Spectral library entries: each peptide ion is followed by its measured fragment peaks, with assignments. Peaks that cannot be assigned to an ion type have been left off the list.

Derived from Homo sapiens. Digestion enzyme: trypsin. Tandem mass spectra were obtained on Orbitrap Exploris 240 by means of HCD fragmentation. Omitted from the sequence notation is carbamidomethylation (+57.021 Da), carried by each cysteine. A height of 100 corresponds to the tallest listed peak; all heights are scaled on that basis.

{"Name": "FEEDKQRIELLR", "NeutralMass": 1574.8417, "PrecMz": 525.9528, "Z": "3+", "mz_array": [101.071,102.055,112.087,120.081,158.092,175.119,249.123,277.118,401.284,528.339,530.332,585.852,641.365,641.863,650.373,705.886,706.385,714.891], "intensity_array": [12,9,3,100,4,23,24,10,6,23,4,12,8,8,50,5,7,30], "ann": ["immonium Q","immonium E","immonium R-NH3","immonium F","y1-NH3","y1","a2","b2","y3","y8^2","y4","y9^2","y10-H2O^2","y10-NH3^2","y10^2","y11-H2O^2","y11-NH3^2","y11^2"]}
Confidence: 99%

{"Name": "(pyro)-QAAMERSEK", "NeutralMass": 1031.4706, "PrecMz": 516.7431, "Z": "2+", "mz_array": [102.055,104.053,129.102,130.086,147.113,155.081,183.076,226.119,254.112,258.144,261.089,276.155,363.187,390.188,425.708,461.228,507.739,519.287,630.319,631.307,648.331,670.299,729.333,757.325,761.356,779.371,850.412,858.376,886.372], "intensity_array": [17,41,100,68,79,37,13,14,19,7,7,7,19,32,35,8,28,43,24,23,88,22,11,23,12,51,24,51,63], "ann": ["immonium E","immonium M","y1-H2O","y1-NH3","y1","a2","b2","a3","b3","y2-H2O","int(ME)","y2","y3","y6^2","y7^2","y8^2","precursor-H2O^2","y4","y5-H2O","y5-NH3","y5","b6","a7","b7","y6-H2O","y6","y7","a8","b8"]}
Confidence: 99%

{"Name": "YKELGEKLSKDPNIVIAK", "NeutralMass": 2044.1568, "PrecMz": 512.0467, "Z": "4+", "mz_array": [102.055,129.102,130.086,136.076,143.118,147.113,171.112,185.164,200.140,212.103,213.159,218.150,275.138,292.166,325.187,331.160,331.233,377.744,421.209,424.253,430.302,431.232,539.286,543.387,599.359,628.038,663.403,720.352,751.892,752.392,754.488,756.443,808.436,857.967,869.502], "intensity_array": [4,100,18,59,5,21,4,6,4,6,4,19,3,7,4,3,11,8,5,4,13,9,5,5,5,3,3,3,3,4,10,4,5,4,5], "ann": ["immonium E","y1-H2O","y1-NH3","immonium Y","int(LG-CO)","y1","int(LG)","int(IV-CO)","y2-H2O","int(PN)","int(IV)","y2","b2-NH3","b2","int(PNI)","int(SKD)","y3","y7^2","b3","int(PNIV)","y4","b11^3","b14^3","y5","y11^2","y17^3","y12^2","b6","b13^2","b13^2 13C","y7","y14^2","b14^2","b15^2","y8"]}
Confidence: 99%

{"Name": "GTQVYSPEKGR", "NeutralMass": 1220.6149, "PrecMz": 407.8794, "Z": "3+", "mz_array": [101.071,102.055,112.087,131.081,136.075,141.066,158.092,159.076,175.119,232.140,269.124,293.667,337.185,360.234,418.717,419.216,489.277,523.276,523.769,586.327,673.363,836.419], "intensity_array": [35,21,14,53,100,42,17,26,78,20,14,56,46,29,21,22,22,25,27,89,45,37], "ann": ["immonium Q","immonium E","immonium R-NH3","a2","immonium Y","b2-H2O","y1-NH3","b2","y1","y2","b3-H2O","y5^2","y6^2","y3","y7^2","y7^2 13C","y4","y9-H2O^2","y9-NH3^2","y5","y6","y7"]}
Confidence: 99%

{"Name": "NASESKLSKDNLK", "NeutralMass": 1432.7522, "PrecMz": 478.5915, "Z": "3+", "mz_array": [102.055,129.102,130.086,147.113,158.092,169.060,186.087,260.197,374.240,489.266,516.807,572.322,581.328,615.837,616.339,617.360,624.843,651.855,660.360,704.392,799.460,817.477], "intensity_array": [7,100,16,24,53,5,18,5,12,15,23,15,10,7,8,8,36,4,16,28,5,23], "ann": ["immonium E","y1-H2O","y1-NH3","y1","a2","b2-NH3","b2","y2","y3","y4","y9^2","y10-H2O^2","y10^2","y11-H2O^2","y11-H2O^2 13C","y5","y11^2","y12-NH3^2","y12^2","y6","y7-H2O","y7"]}
Confidence: 99%